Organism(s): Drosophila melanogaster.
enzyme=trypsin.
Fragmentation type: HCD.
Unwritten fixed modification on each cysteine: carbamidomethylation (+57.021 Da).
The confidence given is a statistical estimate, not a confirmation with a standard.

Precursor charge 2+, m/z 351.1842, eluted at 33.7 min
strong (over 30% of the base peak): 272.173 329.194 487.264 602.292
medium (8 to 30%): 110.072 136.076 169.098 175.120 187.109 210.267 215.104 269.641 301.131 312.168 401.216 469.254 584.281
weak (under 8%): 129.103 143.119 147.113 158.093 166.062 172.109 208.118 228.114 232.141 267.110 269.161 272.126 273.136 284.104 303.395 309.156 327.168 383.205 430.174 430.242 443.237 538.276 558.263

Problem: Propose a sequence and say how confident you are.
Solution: VDGTPGR
Posterior probability: 99%
Other contenders: none

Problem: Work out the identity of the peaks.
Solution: y1 (175.120); y2 (232.141); y3 (329.194); y4 (430.242); y5 (487.264); y6 (602.292); b2 (215.104); b3 (272.126); y1-NH3 (158.093); y3-NH3 (312.168); y5-H2O (469.254); y6-H2O (584.281); a2 (187.109)